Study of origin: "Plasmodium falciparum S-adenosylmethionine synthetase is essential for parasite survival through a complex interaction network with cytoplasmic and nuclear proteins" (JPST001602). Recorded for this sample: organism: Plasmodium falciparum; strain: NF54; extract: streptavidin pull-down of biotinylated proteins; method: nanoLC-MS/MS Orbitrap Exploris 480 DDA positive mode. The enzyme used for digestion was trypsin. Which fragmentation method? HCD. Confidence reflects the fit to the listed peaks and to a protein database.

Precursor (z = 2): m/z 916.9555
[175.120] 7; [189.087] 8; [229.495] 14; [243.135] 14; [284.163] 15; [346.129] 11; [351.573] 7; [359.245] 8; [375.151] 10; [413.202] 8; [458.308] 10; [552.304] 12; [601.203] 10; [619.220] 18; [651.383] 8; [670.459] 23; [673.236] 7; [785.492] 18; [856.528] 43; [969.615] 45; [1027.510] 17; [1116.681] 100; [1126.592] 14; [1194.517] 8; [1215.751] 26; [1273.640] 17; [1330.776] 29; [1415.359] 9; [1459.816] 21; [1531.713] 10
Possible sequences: {"STLEEFVDNFVYELK": "confident"}
Modified residues: none
Error: +4.6 ppm
Intensity explained: 20%
Backbone bonds with an ion: 7 of 14
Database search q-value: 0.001
Neutral mass: 1831.896 Da
Cleavage: one end was not made by the enzyme
Residues the ladder does not order: S1-T2, D8-F10, Y12-K15
Fragment annotation: 189.087 is b2 | 284.163 is b3-H2O | 413.202 is b4-H2O | 552.304 is y4 | 651.383 is y5 | 1027.510 is y8 | 1126.592 is y9 | 1273.640 is y10 | 1531.713 is y12